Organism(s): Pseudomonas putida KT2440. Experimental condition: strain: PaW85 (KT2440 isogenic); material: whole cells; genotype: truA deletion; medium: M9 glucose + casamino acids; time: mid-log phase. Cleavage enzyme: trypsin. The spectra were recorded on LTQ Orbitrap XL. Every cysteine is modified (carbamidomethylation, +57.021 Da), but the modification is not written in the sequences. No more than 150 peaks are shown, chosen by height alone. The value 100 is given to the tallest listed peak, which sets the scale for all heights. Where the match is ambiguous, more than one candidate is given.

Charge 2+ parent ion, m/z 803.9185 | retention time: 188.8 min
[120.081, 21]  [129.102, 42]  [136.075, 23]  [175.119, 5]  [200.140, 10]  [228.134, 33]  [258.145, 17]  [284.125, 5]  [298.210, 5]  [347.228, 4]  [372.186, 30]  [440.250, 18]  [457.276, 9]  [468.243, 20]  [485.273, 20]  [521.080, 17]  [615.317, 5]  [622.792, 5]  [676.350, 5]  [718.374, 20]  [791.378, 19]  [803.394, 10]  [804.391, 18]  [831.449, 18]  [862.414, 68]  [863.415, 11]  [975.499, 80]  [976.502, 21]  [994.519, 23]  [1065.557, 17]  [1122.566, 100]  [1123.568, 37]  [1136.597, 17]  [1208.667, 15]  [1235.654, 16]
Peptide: SGLNLFLADEEATVK (confident, 99%)
Chemical formula: C71H115N17O25
Mass error: -1.6 ppm
Matched intensity: 73%
From protein: tRNA threonylcarbamoyladenosine biosynthesis protein TsaE (tsaE, Q88DC9)
Residues: 2-16
Neutral mass: 1605.822 Da
Assigned peaks: imm. F at 120.081, y1-H2O at 129.102, int. LN-CO at 200.140, int. LN at 228.134, b3 at 258.145, y3 at 347.228, b4 at 372.186, a5 at 457.276, b5-NH3 at 468.243, b5 at 485.273, b6-NH3 at 615.317, y6 at 676.350, y7 at 791.378, y8 at 862.414, y8 13C at 863.415, y9 at 975.499, y9 13C at 976.502, y10 at 1122.566, y10 13C at 1123.568, y11 at 1235.654